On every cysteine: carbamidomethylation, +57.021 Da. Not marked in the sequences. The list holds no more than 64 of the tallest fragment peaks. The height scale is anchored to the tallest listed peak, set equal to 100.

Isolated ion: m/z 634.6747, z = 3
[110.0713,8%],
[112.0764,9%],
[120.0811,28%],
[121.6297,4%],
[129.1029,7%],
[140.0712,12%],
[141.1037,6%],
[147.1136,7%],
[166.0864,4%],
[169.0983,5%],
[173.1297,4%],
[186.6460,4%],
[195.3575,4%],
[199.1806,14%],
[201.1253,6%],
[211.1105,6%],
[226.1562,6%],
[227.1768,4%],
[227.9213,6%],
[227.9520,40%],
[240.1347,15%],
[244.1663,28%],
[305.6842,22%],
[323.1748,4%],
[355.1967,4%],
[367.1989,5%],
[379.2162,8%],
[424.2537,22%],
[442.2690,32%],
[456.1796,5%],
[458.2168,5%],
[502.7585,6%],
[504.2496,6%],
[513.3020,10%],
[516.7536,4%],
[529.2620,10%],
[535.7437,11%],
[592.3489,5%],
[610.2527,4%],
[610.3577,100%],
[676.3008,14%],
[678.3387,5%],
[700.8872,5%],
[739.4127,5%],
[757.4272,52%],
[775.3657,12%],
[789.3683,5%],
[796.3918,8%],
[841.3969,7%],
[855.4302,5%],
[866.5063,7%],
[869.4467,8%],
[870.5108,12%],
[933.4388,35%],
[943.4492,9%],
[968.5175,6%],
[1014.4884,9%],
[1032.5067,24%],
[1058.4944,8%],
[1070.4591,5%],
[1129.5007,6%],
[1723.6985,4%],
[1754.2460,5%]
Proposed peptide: GTVVM[Oxidation]KDGEVIFPAPTPK 99%
Molecular formula: C86H140N20O26S
Calculated monoisotopic mass: 1900.9968 Da
Cleavages seen: 9 of 17
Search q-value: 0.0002
Measured neutral mass: 1901.002 Da
Fragment ions: Imm-F = 120.0811, y1-H2O = 129.1029, int(PA-CO) = 141.1037, y1 = 147.1136, int(PA) = 169.0983, int(TV-CO) = 173.1297, int(TV) = 201.1253, y2-H2O = 226.1562, b3-H2O = 240.1347, y2 = 244.1663, y6++ = 305.6842, int(PAPT) = 367.1989, y7++ = 379.2162, y4-H2O = 424.2537, y4 = 442.2690, b9-H2O++ = 458.2168, b5 = 504.2496, y5 = 513.3020, b10++ = 516.7536, y6-H2O = 592.3489, y6 = 610.3577, y7-H2O = 739.4127, y7 = 757.4272, b17-H2O++ = 869.4467, y8 = 870.5108, b9 = 933.4388, b10-H2O = 1014.4884, b10 = 1032.5067

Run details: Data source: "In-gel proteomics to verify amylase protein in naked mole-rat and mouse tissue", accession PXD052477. Species listed for the study: Mus musculus and Heterocephalus glaber. Experimental condition: extract: in-gel tryptic digest. enzyme=trypsin. The fragmentation method was HCD, and the measurements were made on Orbitrap Exploris 480.